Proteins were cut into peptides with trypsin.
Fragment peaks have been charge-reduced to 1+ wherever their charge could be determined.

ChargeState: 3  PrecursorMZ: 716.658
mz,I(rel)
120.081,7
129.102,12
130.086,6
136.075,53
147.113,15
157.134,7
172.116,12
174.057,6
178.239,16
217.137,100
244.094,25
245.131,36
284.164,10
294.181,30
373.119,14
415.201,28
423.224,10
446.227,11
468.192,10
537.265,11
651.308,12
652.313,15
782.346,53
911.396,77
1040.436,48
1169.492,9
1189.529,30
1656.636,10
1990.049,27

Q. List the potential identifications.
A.
* MLTSIVGYNEEEMNNEFK	99%

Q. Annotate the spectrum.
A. y1 147.113 | y2 294.181 | y3 423.224 | y4 537.265 | y5 651.308 | y6 782.346 | y7 911.396 | y8 1040.436 | y9 1169.492 | b2 245.131 | y1-H2O 129.102 | y1-NH3 130.086 | b4-H2O 415.201 | a2 217.137 | internal-NE 244.094 | Imm-F 120.081 | Imm-Y 136.075

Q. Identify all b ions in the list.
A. b2.

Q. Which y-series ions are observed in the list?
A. y1, y2, y3, y4, y5, y6, y7, y8 and y9.